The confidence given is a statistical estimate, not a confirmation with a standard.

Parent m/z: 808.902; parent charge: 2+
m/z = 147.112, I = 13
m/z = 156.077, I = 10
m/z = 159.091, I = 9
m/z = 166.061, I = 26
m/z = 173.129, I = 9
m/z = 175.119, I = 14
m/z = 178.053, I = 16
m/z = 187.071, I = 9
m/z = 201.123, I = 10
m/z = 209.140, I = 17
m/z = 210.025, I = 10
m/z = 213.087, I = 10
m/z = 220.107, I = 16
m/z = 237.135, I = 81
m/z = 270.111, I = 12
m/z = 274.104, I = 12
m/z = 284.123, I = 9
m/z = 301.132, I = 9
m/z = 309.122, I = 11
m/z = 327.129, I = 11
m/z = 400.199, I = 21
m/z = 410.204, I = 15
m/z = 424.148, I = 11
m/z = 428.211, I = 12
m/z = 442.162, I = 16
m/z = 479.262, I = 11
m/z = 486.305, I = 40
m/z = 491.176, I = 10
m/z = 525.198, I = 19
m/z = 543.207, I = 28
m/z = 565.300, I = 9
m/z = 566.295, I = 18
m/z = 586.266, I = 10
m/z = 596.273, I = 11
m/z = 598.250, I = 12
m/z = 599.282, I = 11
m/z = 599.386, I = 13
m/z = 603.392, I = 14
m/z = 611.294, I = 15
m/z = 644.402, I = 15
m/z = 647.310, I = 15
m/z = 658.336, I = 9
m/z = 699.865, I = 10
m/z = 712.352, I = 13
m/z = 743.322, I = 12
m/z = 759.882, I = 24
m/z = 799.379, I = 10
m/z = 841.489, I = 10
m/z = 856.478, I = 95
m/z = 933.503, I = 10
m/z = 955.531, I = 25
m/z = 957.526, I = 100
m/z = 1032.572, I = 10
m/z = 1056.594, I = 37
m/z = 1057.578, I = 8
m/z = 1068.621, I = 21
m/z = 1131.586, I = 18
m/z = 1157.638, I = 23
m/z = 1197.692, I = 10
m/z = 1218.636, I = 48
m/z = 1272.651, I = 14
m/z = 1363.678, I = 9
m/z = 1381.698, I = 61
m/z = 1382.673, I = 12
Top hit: EGTGDTVTPDAS(fo)VLVK (prob. 85%)
Mods: formylation on S12 | Chemical formula: C68H113N17O28 | Backbone bonds with an ion: 7 of 15 | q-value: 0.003
Assigned peaks:
147.112 → y1
187.071 → b2
270.111 → b3-H2O
274.104 → int TGD
284.123 → int PDA
327.129 → b4-H2O
442.162 → b5-H2O
479.262 → y9++
543.207 → b6-H2O
644.402 → y6
743.322 → b8-H2O
856.478 → y8
957.526 → y9
1056.594 → y10
1157.638 → y11

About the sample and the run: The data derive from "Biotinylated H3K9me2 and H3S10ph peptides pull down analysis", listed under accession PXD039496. Organism of origin: Mus musculus. Experimental condition: strain: EGFP-SSC cell line; material: spermatogonial stem cell lysate; treatment: H3K9me2 peptide bait; time: 48 h differentiation co-culture; extract: biotin-streptavidin peptide pull-down, on-bead digest. Enzymatic digestion was performed using trypsin. Instrument for these spectra: Orbitrap Fusion Lumos. These are deconvoluted peaks, so an ion of higher charge, the precursor included, can appear at its 1+ m/z.